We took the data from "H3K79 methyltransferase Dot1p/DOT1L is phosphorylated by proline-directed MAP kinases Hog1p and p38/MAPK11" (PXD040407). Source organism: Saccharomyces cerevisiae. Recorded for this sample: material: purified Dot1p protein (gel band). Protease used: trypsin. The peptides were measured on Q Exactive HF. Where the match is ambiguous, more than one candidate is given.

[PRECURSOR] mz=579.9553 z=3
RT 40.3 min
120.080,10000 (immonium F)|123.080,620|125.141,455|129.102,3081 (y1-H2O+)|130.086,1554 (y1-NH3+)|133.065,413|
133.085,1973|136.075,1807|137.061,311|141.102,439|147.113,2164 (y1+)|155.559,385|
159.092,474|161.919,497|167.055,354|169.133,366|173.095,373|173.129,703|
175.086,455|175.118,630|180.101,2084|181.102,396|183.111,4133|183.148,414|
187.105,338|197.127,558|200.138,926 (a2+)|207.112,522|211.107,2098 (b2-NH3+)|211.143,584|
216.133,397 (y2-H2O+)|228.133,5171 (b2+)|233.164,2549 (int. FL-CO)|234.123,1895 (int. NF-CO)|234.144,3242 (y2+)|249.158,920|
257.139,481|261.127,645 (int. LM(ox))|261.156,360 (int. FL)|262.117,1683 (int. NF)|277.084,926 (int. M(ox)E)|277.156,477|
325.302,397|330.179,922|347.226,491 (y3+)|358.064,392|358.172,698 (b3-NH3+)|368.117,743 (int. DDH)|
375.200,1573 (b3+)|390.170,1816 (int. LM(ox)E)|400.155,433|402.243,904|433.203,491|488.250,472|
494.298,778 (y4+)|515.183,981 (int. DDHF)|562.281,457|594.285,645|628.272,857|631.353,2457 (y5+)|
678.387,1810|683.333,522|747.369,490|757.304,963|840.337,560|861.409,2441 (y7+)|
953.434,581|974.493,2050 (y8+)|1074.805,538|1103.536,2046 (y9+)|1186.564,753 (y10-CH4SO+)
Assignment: LNFLM(ox)EIDDHFISK
Match confidence: 99%
Modified residues: oxidation on M5; Molecular formula: C79H120N18O24S; Theoretical neutral mass: 1736.8444 Da; Share of listed intensity explained: 62%; Backbone bonds with an ion: 10 of 13; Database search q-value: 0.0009; Organism: Saccharomyces cerevisiae; Residues whose order the peaks leave open: L1-N2, L4-M5